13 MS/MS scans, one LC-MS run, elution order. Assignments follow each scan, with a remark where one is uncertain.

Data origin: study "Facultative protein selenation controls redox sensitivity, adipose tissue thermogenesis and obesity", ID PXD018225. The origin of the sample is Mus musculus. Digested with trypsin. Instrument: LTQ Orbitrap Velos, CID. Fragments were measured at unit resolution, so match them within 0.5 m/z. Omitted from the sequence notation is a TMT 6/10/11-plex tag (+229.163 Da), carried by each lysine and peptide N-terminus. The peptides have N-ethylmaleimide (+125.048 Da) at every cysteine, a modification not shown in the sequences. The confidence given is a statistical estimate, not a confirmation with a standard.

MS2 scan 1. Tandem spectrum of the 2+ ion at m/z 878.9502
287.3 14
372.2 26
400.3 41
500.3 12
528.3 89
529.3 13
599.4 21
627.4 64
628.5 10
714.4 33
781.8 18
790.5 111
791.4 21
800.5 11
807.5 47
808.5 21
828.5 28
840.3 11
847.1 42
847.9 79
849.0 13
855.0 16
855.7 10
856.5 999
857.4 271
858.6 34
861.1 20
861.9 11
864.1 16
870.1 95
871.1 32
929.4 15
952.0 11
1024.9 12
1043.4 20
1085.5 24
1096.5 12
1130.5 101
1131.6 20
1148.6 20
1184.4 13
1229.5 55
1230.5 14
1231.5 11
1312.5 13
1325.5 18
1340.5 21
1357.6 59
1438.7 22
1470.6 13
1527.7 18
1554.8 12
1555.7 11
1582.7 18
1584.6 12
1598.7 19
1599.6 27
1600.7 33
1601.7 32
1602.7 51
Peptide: GIQVSNN[Deamidated]GPCLGSR
Confidence in the match: likely
Explained peaks: 372.2 -> a(2)+, 400.3 -> b(2)+, 500.3 -> a(3)+, 528.3 -> b(3)+, 529.3 -> b(3)+ 13C, 599.4 -> a(4)+, 627.4 -> b(4)+, 628.5 -> b(4)+ 13C, 714.4 -> b(5)+, 828.5 -> b(6)+, 870.1 -> precursor-H2O++, 1043.4 -> y(9)+, 1130.5 -> y(10)+, 1131.6 -> y(10)+ 13C, 1229.5 -> y(11)+, 1230.5 -> y(11)+ 13C, 1340.5 -> y(12)-NH3+, 1357.6 -> y(12)+, 1438.7 -> b(11)+

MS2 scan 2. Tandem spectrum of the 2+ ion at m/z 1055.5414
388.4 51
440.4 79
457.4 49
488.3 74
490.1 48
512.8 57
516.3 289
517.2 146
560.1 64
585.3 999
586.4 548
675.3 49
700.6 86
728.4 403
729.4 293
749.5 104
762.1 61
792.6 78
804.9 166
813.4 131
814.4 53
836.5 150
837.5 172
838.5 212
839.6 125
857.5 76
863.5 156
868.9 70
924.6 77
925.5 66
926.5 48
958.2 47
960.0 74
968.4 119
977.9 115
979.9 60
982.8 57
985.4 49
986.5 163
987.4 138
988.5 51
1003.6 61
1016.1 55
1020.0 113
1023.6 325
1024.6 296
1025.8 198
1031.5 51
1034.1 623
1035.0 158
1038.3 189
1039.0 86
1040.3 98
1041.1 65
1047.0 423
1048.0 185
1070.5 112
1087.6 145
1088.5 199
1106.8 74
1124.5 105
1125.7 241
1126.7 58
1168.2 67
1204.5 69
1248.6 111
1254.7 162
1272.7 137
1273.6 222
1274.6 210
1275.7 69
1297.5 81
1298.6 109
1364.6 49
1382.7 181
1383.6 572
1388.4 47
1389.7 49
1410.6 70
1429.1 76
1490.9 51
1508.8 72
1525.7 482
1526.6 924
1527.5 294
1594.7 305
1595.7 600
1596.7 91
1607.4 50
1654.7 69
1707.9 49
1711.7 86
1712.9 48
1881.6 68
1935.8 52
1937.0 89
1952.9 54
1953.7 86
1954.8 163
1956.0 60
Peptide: TGQPDEETPLLN[Deamidated]GAGPGAR
Confidence in the match: near certain
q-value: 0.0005; Order not shown by the fragments: T1-Q3, P9-L10, G13-A14, G15-A18
Explained peaks: 457.4 -> y(5)+, 488.3 -> a(3)+, 516.3 -> b(3)+, 585.3 -> y(7)+, 728.4 -> b(5)+, 749.5 -> y(15)++, 813.4 -> y(9)+, 814.4 -> y(9)+ 13C, 857.5 -> b(6)+, 968.4 -> b(7)-H2O+, 986.5 -> b(7)+, 1023.6 -> y(11)+, 1070.5 -> b(8)-NH3+, 1087.6 -> b(8)+, 1124.5 -> y(12)+, 1297.5 -> b(10)+, 1364.6 -> y(14)-H2O+, 1382.7 -> y(14)+, 1410.6 -> b(11)+, 1508.8 -> b(12)-NH3+, 1525.7 -> b(12)+, 1594.7 -> y(16)+, 1935.8 -> b(18)+

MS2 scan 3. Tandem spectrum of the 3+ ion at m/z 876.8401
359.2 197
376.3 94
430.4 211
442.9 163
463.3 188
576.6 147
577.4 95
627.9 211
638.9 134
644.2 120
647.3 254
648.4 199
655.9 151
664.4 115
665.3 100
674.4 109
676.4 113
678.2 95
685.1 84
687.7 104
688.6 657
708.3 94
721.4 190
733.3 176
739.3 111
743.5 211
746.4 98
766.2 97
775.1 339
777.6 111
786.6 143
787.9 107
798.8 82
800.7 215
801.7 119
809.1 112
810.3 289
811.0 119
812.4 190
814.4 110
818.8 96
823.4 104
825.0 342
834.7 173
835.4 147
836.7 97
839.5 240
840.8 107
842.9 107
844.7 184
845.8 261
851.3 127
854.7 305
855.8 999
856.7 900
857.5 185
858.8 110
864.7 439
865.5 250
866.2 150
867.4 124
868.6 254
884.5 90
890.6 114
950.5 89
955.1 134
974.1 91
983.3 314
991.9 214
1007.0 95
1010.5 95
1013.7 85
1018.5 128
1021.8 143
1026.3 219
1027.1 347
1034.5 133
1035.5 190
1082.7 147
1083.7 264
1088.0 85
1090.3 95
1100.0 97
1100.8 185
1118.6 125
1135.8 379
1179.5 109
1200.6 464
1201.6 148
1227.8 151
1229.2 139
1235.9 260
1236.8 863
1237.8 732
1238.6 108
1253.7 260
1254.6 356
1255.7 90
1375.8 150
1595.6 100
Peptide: EAFSGPAAGKPFHPQ[Deamidated]ALSK
Confidence in the match: likely
Could also be: EAFSGPAAGKPFHPQALSK picked at isotope +1 [long shot]
Explained peaks (best match): 359.2 -> b(1)+, 376.3 -> y(1)+, 430.4 -> b(2)+, 463.3 -> y(2)+, 576.6 -> y(3)+, 627.9 -> y(9)++, 647.3 -> y(4)+, 664.4 -> b(4)+, 721.4 -> b(5)+, 835.4 -> y(11)++, 983.3 -> y(15)++, 1010.5 -> y(7)+, 1027.1 -> b(16)++ or y(16)++, 1083.7 -> b(17)++, 1135.8 -> y(18)++, 1254.6 -> y(9)+, 1255.7 -> y(9)+ 13C

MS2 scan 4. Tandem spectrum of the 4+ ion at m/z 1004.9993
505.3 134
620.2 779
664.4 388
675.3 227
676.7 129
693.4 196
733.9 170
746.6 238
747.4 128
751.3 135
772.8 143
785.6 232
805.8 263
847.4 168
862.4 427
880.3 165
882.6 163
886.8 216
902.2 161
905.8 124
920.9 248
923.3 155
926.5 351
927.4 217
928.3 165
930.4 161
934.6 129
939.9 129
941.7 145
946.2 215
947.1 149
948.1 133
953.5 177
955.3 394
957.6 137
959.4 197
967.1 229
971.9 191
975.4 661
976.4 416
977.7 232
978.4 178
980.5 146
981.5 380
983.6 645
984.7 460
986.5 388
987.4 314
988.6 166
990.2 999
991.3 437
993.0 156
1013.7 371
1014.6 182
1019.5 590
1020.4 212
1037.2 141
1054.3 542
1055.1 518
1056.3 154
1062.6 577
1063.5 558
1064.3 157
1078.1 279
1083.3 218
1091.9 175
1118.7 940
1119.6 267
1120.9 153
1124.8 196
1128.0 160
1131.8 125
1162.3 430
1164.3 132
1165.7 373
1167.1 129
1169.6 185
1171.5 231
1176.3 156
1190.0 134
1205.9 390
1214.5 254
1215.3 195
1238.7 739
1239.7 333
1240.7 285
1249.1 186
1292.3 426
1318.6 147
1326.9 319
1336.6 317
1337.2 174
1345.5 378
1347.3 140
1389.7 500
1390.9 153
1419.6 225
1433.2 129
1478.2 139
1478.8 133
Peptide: AESSAATQSPSVSSSSSGAEPSALGGGGGSPGACPALGAK picked at isotope +1
Confidence in the match: very likely
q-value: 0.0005; Order not shown by the fragments: A1-A5, A6-T7, P10-V12, G18-A19, P21-A23, L24-S30, P31-A33, P35-K40
Explained peaks: 675.3 -> b(5)+, 785.6 -> y(6)+, 847.4 -> b(7)+, 862.4 -> y(17)++, 975.4 -> b(8)+, 976.4 -> b(8)+ 13C, 990.2 -> y(20)++, 1013.7 -> y(7)+, 1014.6 -> y(7)+ 13C, 1019.5 -> b(20)++, 1054.3 -> y(21)++, 1062.6 -> b(9)+, 1118.7 -> y(23)++, 1162.3 -> y(24)++, 1205.9 -> y(25)++, 1238.7 -> y(10)+, 1239.7 -> y(10)+ 13C, 1249.1 -> y(26)++, 1292.3 -> y(27)++, 1336.6 -> y(28)++, 1345.5 -> b(12)+, 1389.7 -> b(30)++

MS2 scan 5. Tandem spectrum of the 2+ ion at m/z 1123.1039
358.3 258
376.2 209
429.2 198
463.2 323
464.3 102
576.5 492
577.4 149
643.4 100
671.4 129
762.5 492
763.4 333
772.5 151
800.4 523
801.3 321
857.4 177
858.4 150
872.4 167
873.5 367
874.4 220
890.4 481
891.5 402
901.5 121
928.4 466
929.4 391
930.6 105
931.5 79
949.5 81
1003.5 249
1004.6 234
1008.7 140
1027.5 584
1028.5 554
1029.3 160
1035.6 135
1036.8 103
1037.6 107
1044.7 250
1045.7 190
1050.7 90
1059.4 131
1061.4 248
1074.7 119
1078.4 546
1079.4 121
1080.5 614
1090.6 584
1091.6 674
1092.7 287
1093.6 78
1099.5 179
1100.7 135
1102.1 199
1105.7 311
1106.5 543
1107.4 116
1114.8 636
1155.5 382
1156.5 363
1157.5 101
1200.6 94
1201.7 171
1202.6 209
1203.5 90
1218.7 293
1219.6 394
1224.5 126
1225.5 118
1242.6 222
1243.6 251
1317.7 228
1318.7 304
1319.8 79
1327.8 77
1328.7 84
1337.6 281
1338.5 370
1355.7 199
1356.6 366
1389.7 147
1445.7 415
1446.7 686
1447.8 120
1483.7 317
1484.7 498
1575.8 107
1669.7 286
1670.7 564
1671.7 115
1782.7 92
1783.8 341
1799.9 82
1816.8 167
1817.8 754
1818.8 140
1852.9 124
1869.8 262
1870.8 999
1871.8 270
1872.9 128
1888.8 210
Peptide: QAE[Dehydrated]MEGAVQSIQGELSK
Confidence in the match: likely
Could also be: QAEME[Dehydrated]GAVQSIQGELSK [long shot]
Explained peaks (best match): 358.3 -> b(1)+ or y(1)-H2O+, 376.2 -> y(1)+, 429.2 -> b(2)+, 463.2 -> y(2)+, 464.3 -> y(2)+ 13C, 576.5 -> y(3)+, 577.4 -> y(3)+ 13C, 643.4 -> a(4)+, 671.4 -> b(4)+, 762.5 -> y(5)+, 800.4 -> b(5)+, 801.3 -> b(5)+ 13C, 857.4 -> b(6)+, 872.4 -> y(6)-H2O+, 890.4 -> y(6)+, 928.4 -> b(7)+, 1003.5 -> y(7)+, 1027.5 -> b(8)+, 1090.6 -> y(8)+, 1155.5 -> b(9)+, 1200.6 -> y(9)-H2O+, 1201.7 -> y(9)-NH3+, 1218.7 -> y(9)+, 1224.5 -> b(10)-H2O+, 1225.5 -> b(10)-H2O+ 13C, 1242.6 -> b(10)+, 1317.7 -> y(10)+, 1327.8 -> a(11)+, 1337.6 -> b(11)-H2O+, 1355.7 -> b(11)+, 1445.7 -> y(12)+, 1483.7 -> b(12)+, 1669.7 -> b(14)+, 1782.7 -> b(15)+, 1799.9 -> y(15)-NH3+, 1816.8 -> y(15)+, 1852.9 -> b(16)-NH3+, 1869.8 -> b(16)+

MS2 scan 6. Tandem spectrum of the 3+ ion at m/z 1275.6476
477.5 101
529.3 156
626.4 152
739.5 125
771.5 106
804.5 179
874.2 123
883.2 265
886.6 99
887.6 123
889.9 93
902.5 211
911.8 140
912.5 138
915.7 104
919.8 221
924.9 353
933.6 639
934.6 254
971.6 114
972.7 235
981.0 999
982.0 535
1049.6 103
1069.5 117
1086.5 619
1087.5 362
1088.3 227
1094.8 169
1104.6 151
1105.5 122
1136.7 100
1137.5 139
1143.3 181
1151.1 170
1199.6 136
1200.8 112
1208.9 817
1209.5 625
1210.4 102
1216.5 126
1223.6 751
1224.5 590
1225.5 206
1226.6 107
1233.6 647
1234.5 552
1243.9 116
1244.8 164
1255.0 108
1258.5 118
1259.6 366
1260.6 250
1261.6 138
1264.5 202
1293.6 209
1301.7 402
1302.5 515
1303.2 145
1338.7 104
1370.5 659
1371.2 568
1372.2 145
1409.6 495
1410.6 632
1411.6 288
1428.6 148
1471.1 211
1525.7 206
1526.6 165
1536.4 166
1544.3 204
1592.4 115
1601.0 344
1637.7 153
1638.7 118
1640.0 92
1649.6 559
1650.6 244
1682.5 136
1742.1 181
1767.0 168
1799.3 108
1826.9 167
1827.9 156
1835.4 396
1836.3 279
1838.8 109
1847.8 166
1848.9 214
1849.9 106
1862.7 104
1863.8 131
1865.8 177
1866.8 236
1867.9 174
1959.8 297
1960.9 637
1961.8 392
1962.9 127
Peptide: unassigned

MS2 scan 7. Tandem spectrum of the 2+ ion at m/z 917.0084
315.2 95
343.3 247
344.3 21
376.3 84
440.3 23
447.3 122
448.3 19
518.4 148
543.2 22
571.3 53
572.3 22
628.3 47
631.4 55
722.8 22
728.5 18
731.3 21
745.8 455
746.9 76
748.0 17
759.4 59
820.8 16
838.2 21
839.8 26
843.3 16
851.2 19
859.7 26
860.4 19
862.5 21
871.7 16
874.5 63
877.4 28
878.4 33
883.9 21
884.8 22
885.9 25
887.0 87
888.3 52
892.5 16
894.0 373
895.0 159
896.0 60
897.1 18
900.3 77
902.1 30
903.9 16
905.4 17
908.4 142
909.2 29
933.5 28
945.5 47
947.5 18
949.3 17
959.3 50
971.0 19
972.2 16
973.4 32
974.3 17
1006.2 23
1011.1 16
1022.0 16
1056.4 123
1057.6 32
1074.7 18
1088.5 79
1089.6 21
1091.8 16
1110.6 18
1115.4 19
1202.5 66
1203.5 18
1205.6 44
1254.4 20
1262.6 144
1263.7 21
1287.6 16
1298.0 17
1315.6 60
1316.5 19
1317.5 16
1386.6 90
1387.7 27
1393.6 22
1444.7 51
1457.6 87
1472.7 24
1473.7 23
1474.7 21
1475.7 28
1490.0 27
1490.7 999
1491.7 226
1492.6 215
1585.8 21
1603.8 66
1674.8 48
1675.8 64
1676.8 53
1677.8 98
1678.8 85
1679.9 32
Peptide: LPMGMT[Formyl]AENLAAK
Confidence in the match: very likely
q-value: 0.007; Order not shown by the fragments: none
Explained peaks: 315.2 -> a(1)+, 343.3 -> b(1)+, 376.3 -> y(1)+, 440.3 -> b(2)+, 447.3 -> y(2)+, 448.3 -> y(2)+ 13C, 518.4 -> y(3)+, 543.2 -> a(3)+, 571.3 -> b(3)+, 572.3 -> b(3)+ 13C, 628.3 -> b(4)+, 631.4 -> y(4)+, 731.3 -> a(5)+, 745.8 -> y(12)++, 759.4 -> b(5)+, 874.5 -> y(6)+, 888.3 -> b(6)+, 945.5 -> y(7)+, 959.3 -> b(7)+, 1056.4 -> y(8)-H2O+, 1088.5 -> b(8)+, 1089.6 -> b(8)+ 13C, 1202.5 -> b(9)+, 1203.5 -> b(9)+ 13C, 1205.6 -> y(9)+, 1262.6 -> y(10)+, 1263.7 -> y(10)+ 13C, 1315.6 -> b(10)+, 1316.5 -> b(10)+ 13C, 1386.6 -> b(11)+, 1387.7 -> b(11)+ 13C, 1393.6 -> y(11)+, 1457.6 -> b(12)+, 1472.7 -> y(12)-H2O+, 1490.7 -> y(12)+, 1491.7 -> y(12)+ 13C

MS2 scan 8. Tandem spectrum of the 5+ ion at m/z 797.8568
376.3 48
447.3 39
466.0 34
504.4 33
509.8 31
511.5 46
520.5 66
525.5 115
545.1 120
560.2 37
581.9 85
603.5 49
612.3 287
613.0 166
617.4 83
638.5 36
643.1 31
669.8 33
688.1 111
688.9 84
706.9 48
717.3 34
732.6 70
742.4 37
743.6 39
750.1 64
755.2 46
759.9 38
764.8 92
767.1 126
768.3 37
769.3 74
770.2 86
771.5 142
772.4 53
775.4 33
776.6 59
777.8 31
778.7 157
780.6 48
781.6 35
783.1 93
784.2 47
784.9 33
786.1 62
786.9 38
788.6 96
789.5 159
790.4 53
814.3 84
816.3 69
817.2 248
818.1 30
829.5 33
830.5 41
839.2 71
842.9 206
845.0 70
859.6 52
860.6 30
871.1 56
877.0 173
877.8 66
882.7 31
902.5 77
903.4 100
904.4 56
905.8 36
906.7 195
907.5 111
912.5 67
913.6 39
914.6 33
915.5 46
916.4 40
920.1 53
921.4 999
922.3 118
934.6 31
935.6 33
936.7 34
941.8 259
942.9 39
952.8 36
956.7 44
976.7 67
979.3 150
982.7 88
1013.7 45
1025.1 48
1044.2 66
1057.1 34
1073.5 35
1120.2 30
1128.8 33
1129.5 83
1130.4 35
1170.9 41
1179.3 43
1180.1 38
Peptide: TSPQVLGHILKPGTTESGALSLDPSHIGDLQK picked at isotope +1
Confidence in the match: near certain
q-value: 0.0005; Order not shown by the fragments: T1-V5, L6-G7, L10-K11, P12-A19, S21-D23, P24-S25
Explained peaks: 376.3 -> y(1)+, 504.4 -> y(2)+, 525.5 -> b(8)++, 581.9 -> b(9)++, 612.3 -> y(9)++, 617.4 -> y(3)+, 732.6 -> y(4)+, 742.4 -> b(5)+, 770.2 -> y(12)++, 771.5 -> y(5)-H2O+, 772.4 -> y(5)-H2O+ 13C, 778.7 -> b(19)+++, 789.5 -> y(5)+, 790.4 -> y(5)+ 13C, 817.2 -> b(11)++, 902.5 -> y(6)+, 912.5 -> b(7)+, 913.6 -> b(7)+ 13C, 921.4 -> b(23)+++, 941.8 -> y(23)+++, 979.3 -> y(24)+++, 982.7 -> b(25)+++

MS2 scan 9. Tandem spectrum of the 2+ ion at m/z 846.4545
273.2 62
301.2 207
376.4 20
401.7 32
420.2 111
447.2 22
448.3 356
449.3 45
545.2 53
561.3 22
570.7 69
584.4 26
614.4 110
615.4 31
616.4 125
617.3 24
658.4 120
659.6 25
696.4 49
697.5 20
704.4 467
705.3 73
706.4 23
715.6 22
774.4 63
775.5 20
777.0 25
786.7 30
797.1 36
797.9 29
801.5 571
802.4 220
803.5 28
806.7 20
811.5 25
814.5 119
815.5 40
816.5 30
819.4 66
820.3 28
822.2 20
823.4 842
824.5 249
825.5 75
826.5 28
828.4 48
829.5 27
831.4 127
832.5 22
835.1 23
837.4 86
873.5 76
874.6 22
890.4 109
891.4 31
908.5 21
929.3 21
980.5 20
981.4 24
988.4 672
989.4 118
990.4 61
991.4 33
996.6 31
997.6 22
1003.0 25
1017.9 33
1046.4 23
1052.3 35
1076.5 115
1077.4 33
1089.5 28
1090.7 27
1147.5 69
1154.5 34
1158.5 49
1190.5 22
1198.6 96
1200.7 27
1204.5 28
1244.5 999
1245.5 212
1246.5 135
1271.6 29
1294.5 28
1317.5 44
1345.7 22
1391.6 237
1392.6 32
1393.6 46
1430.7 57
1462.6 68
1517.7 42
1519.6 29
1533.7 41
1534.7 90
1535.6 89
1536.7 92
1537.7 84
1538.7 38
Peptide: AFPAWADTS[Formyl]ILSR
Confidence in the match: likely
Could also be: AFPAWADT[Formyl]SILSR [long shot]
Explained peaks (best match): 273.2 -> a(1)+, 301.2 -> b(1)+, 420.2 -> a(2)+, 448.3 -> b(2)+, 449.3 -> b(2)+ 13C, 616.4 -> b(4)+, 617.3 -> b(4)+ 13C, 704.4 -> y(6)+, 705.3 -> y(6)+ 13C, 774.4 -> a(5)+, 819.4 -> y(7)+, 820.3 -> y(7)+ 13C, 837.4 -> precursor-H2O++, 873.5 -> b(6)+, 874.6 -> b(6)+ 13C, 890.4 -> y(8)+, 891.4 -> y(8)+ 13C, 988.4 -> b(7)+, 989.4 -> b(7)+ 13C, 1076.5 -> y(9)+, 1077.4 -> y(9)+ 13C, 1089.5 -> b(8)+, 1147.5 -> y(10)+, 1204.5 -> b(9)+, 1244.5 -> y(11)+, 1245.5 -> y(11)+ 13C, 1391.6 -> y(12)+, 1392.6 -> y(12)+ 13C, 1430.7 -> b(11)+, 1517.7 -> b(12)+

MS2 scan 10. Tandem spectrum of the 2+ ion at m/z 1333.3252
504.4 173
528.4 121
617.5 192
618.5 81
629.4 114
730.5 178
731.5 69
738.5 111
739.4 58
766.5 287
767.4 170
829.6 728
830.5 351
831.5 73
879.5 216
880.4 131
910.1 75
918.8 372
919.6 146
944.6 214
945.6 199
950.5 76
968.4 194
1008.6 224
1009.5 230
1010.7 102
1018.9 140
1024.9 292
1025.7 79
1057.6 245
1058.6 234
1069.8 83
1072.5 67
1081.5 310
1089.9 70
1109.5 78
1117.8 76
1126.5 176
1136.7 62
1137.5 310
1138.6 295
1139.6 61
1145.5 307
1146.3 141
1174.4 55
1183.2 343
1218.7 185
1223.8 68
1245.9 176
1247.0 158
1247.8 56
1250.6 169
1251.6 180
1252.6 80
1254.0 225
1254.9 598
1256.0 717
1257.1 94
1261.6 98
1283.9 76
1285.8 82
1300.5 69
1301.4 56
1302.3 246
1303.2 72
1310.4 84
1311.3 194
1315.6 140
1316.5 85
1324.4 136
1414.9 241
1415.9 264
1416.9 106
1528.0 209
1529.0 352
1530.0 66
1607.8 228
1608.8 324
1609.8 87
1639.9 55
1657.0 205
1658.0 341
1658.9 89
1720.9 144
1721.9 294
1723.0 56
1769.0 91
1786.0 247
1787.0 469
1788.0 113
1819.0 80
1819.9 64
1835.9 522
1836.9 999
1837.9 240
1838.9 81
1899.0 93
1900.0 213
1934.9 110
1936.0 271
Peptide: ALNTHIEELKLDVLLQK picked at isotope +1
Confidence in the match: near certain
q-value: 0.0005; Order not shown by the fragments: A1-L2
Explained peaks: 504.4 -> y(2)+, 528.4 -> b(3)+, 617.5 -> y(3)+, 618.5 -> y(3)+ 13C, 629.4 -> b(4)+, 730.5 -> y(4)+, 731.5 -> y(4)+ 13C, 738.5 -> a(5)+, 766.5 -> b(5)+, 767.4 -> b(5)+ 13C, 829.6 -> y(5)+, 830.5 -> y(5)+ 13C, 879.5 -> b(6)+, 880.4 -> b(6)+ 13C, 918.8 -> b(12)++, 944.6 -> y(6)+, 1008.6 -> b(7)+, 1057.6 -> y(7)+, 1081.5 -> b(15)++, 1109.5 -> a(8)+, 1126.5 -> y(15)++, 1137.5 -> b(8)+, 1145.5 -> b(16)++, 1250.6 -> b(9)+, 1414.9 -> y(8)+, 1415.9 -> y(8)+ 13C, 1528.0 -> y(9)+, 1607.8 -> b(10)+, 1639.9 -> y(10)-NH3+, 1657.0 -> y(10)+, 1720.9 -> b(11)+, 1769.0 -> y(11)-NH3+, 1786.0 -> y(11)+, 1819.0 -> b(12)-NH3+, 1819.9 -> b(12)-NH3+ 13C, 1835.9 -> b(12)+, 1899.0 -> y(12)+, 1934.9 -> b(13)+

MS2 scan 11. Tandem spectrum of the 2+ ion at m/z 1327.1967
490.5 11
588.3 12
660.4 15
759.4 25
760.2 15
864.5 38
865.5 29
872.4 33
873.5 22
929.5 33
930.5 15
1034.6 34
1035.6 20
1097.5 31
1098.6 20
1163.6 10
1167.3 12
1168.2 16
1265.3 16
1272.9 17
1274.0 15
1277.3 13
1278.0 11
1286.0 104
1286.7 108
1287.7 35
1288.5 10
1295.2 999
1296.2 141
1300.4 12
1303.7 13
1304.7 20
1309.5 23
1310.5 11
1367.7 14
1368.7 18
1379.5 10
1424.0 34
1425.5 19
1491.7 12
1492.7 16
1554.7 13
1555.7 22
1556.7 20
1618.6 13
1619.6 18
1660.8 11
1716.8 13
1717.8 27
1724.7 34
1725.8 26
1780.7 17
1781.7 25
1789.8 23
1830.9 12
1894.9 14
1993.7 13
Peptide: GIGMGNLGPAGMGM[Oxidation]EGIGFGINK picked at isotope +1
Confidence in the match: very likely
Could also be: GIGMGN[Deamidated]LGPAGMGM[Oxidation]EGIGFGINK [long shot]
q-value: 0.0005; Order not shown by the fragments: G1-N6, P9-A10, G11-M14, G16-I17, G18-F19, G20-K23
Explained peaks (best match): 660.4 -> y(4)+, 759.4 -> b(6)+, 760.2 -> b(6)+ 13C, 864.5 -> y(6)+, 872.4 -> b(7)+, 873.5 -> b(7)+ 13C, 929.5 -> b(8)+, 930.5 -> b(8)+ 13C, 1034.6 -> y(8)+, 1035.6 -> y(8)+ 13C, 1097.5 -> b(10)+, 1098.6 -> b(10)+ 13C, 1163.6 -> y(9)+, 1555.7 -> y(13)+, 1556.7 -> y(13)+ 13C

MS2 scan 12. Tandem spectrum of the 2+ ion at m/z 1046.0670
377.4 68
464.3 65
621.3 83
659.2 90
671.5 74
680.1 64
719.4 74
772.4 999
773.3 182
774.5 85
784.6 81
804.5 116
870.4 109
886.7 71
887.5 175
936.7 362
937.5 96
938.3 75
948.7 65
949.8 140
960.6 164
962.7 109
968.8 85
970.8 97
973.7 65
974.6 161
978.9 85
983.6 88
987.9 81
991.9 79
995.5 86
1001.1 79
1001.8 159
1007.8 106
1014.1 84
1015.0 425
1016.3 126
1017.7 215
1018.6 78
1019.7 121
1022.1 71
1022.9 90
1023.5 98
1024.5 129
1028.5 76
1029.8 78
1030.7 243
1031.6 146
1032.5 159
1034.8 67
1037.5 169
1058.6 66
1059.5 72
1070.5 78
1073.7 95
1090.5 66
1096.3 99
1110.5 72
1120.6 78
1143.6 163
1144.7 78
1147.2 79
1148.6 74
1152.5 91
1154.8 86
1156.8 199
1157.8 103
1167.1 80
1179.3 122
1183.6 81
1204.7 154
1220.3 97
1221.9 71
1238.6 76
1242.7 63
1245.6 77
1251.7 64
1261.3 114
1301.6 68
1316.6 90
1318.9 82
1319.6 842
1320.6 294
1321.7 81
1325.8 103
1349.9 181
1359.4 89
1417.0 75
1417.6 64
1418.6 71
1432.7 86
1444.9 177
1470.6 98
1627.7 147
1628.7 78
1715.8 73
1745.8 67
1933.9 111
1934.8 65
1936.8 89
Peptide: FSPLTANLMN[Deamidated]LLAENGR
Confidence in the match: near certain
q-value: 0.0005; Order not shown by the fragments: P3-L4, L12-E14, N15-R17
Explained peaks: 377.4 -> b(1)+, 464.3 -> b(2)+, 659.2 -> y(6)+ or y(12)++, 772.4 -> y(7)+, 773.3 -> y(7)+ 13C, 870.4 -> y(8)-NH3+, 887.5 -> y(8)+, 960.6 -> b(7)+, 1073.7 -> b(8)+, 1204.7 -> b(9)+, 1245.6 -> y(11)+, 1301.6 -> b(10)-H2O+, 1316.6 -> y(12)+, 1319.6 -> b(10)+, 1320.6 -> b(10)+ 13C, 1417.6 -> y(13)+, 1418.6 -> y(13)+ 13C, 1432.7 -> b(11)+, 1627.7 -> y(15)+, 1628.7 -> y(15)+ 13C, 1745.8 -> b(14)+

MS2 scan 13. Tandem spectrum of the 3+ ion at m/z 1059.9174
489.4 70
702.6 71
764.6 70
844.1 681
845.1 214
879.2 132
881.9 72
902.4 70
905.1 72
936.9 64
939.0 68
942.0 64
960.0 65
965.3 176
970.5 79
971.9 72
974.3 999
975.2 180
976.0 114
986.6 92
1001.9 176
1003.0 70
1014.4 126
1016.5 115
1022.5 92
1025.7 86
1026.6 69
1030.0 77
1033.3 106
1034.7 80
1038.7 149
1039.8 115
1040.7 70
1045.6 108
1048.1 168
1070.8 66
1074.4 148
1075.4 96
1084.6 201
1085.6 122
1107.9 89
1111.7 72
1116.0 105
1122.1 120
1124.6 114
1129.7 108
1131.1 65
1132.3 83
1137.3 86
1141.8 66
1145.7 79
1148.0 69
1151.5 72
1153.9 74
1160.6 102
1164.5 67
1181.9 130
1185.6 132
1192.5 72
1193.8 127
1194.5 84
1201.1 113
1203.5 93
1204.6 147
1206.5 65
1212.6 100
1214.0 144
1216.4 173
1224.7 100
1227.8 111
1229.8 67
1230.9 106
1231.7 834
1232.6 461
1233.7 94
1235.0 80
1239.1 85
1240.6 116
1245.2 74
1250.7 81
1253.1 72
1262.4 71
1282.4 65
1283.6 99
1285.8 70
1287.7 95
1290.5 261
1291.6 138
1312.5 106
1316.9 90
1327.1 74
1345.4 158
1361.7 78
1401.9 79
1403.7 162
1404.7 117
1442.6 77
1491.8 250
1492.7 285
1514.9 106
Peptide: GQLTIDQVFPYPSVLSEE[Dehydrated]QAQFLK
Confidence in the match: long shot
Could also be: GQLTIDQVFPYPSVLSE[Dehydrated]EQAQFLK [long shot]
Explained peaks (best match): 489.4 -> y(2)+, 844.1 -> y(13)++, 879.2 -> b(14)-H2O++, 974.3 -> y(15)++, 1074.4 -> y(7)+, 1075.4 -> y(7)+ 13C, 1084.6 -> b(8)+, 1085.6 -> b(8)+ 13C, 1185.6 -> y(8)-H2O+, 1203.5 -> y(8)+, 1231.7 -> b(9)+, 1232.6 -> b(9)+ 13C, 1290.5 -> y(9)+, 1291.6 -> y(9)+ 13C, 1345.4 -> b(22)++, 1401.9 -> b(23)++, 1403.7 -> y(10)+, 1404.7 -> y(10)+ 13C, 1491.8 -> b(11)+, 1492.7 -> b(11)+ 13C